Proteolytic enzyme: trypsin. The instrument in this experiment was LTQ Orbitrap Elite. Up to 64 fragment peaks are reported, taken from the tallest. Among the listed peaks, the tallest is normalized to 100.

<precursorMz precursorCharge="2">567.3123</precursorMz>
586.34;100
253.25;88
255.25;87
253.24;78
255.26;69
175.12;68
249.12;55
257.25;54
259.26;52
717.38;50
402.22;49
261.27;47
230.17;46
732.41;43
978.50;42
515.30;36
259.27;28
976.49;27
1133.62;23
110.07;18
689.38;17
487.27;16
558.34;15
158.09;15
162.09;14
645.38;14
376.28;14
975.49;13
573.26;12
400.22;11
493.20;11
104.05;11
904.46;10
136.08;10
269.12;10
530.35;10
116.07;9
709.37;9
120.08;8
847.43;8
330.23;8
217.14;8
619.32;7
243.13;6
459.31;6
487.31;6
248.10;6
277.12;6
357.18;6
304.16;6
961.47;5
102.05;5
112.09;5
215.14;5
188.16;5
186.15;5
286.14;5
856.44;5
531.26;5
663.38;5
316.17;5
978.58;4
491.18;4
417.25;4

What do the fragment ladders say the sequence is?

The precursor, m/z 567.3123 with charge state 2+, has neutral mass 1132.610 Da.

In the y series, reading runs from the C-terminus and begins at water plus a proton (19.018):
y1 175.12: +156.10 = R
y2 304.16: +129.04 = E
y3 417.25: +113.09 = L/I
y5 619.32: +202.07 = perhaps A + M, or D + S (order unknown)
y6 732.41: +113.09 = L/I
y7 847.43: +115.02 = D
Step from the last y ion to MH+: 286.19 = G with the terminal +229.16

b series read N-terminus first; origin at a proton (1.007):
b2 402.22: +401.21 = perhaps D + G, after taking off the terminal +229.16 (order unknown)
b3 515.30: +113.08 = L/I
b4 586.34: +71.04 = A
b5 717.38: +131.04 = M
How far from the last b ion to MH+ minus water? 398.23 = a gap of unknown composition

This spectrum was matched to [TMT6plex]-GDIAMLER, which has a computed mass of 1132.611 Da. The ladders do not distinguish L from I.

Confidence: 0.99
Labelled peaks:
586.34  b4
175.12  y1
717.38  b5
402.22  b2
230.17  whole tag
732.41  y6
515.30  b3
1133.62  parent
689.38  a5
558.34  a4
158.09  y1-NH3
400.22  y3-NH3
104.05  immonium M
847.43  y7
619.32  y5
487.31  a3
304.16  y2
102.05  immonium E
112.09  immonium R-NH3
531.26  y4-NH3
316.17  internal IAM
417.25  y3